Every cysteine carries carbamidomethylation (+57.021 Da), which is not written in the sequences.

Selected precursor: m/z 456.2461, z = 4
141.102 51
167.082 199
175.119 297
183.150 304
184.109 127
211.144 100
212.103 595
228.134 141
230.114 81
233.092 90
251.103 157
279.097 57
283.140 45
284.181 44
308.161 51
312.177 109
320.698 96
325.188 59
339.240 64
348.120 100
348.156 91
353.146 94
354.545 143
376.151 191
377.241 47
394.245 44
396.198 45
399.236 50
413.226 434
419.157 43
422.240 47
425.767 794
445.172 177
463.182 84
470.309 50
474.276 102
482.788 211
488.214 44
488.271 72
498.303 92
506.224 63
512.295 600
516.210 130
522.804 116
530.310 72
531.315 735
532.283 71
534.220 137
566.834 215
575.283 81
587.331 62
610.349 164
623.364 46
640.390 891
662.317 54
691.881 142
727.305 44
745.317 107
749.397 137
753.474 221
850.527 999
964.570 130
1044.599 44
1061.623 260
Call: GGLPDYSAPNPIKVTHR
Posterior probability: 0.99
Other contenders: none found
Modifications: none; Elemental formula: C81H128N24O24; Calculated monoisotopic mass: 1820.9533 Da; Precursor error: +1.1 ppm; Explained intensity: 83%; Cleavages seen: 14 of 16; Taxon: Mus musculus; Neutral mass: 1820.955 Da
Annotation:
| m/z | ion |
|---|---|
| 175.119 | y1 |
| 183.150 | int LP-CO |
| 184.109 | int PN-CO |
| 211.144 | int LP |
| 212.103 | int PN |
| 228.134 | b3 |
| 233.092 | int YS-H2O |
| 251.103 | int YS |
| 279.097 | int DY |
| 283.140 | int APN |
| 284.181 | y7+++ |
| 312.177 | y2 |
| 320.698 | y5++ |
| 325.188 | b4 |
| 339.240 | int PIK |
| 354.545 | y9+++ |
| 376.151 | int PDY |
| 377.241 | y6++ |
| 396.198 | y3-NH3 |
| 413.226 | y3 |
| 422.240 | int PNPI |
| 425.767 | y7++ |
| 463.182 | int PDYS |
| 474.276 | y8-NH3++ |
| 482.788 | y8++ |
| 512.295 | y4 |
| 522.804 | y9-NH3++ |
| 531.315 | y9++ |
| 532.283 | y14+++ |
| 534.220 | int PDYSA |
| 566.834 | y10++ |
| 610.349 | y11++ |
| 623.364 | y5-NH3 |
| 640.390 | y5 |
| 691.881 | y12++ |
| 749.397 | y13++ |
| 753.474 | y6 |
| 850.527 | y7 |
| 964.570 | y8 |
| 1044.599 | y9-NH3 |
| 1061.623 | y9 |

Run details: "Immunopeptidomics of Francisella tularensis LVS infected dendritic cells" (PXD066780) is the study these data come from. Keep in mind that nobody digested this sample with a protease before measuring it. These spectra were measured on Q Exactive.